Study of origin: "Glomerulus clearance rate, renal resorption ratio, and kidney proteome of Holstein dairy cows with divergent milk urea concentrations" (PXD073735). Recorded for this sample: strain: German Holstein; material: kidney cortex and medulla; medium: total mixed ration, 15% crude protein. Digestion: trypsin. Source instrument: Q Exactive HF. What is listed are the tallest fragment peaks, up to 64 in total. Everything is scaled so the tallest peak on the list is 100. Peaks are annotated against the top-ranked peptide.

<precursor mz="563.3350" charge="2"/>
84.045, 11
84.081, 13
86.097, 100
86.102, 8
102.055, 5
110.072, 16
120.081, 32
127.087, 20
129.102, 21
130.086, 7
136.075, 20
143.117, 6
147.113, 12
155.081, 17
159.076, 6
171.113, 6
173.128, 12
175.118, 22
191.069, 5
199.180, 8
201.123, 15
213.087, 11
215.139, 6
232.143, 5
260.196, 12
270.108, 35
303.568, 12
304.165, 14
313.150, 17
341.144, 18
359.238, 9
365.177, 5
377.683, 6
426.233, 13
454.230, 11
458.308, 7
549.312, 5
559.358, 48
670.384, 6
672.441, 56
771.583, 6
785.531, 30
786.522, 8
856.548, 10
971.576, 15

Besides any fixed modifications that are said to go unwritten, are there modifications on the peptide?
No modification to report.

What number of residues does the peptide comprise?
The peptide has 11 residues.

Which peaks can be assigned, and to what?
175.118 y1 +R | 359.238 y3 +AL | 458.308 y4 +V | 559.358 y5 +T | 672.441 y6 +L | 785.531 y7 +L | 856.548 y8 +A | 971.576 y9 +D | 155.081 b2 +GP | 270.108 b3 +D | 341.144 b4 +A | 454.230 b5 +L | 549.312 b6-H2O | 127.087 a2 | 313.150 a4 | 426.233 a5 | 143.117 int(VA-CO) | 171.113 int(VA) | 173.128 int(TV-CO) | 201.123 int(TV) | 213.087 int(PD) | 215.139 int(LT) | 86.097 L/I immonium

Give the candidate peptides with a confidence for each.
GPDALLTVALR 0.99

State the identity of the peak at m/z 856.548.
The signal at m/z 856.548 is annotated y8: the last 8 residues (ALLTVALR), charge 1+.

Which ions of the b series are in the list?
b2, b3, b4 and b5.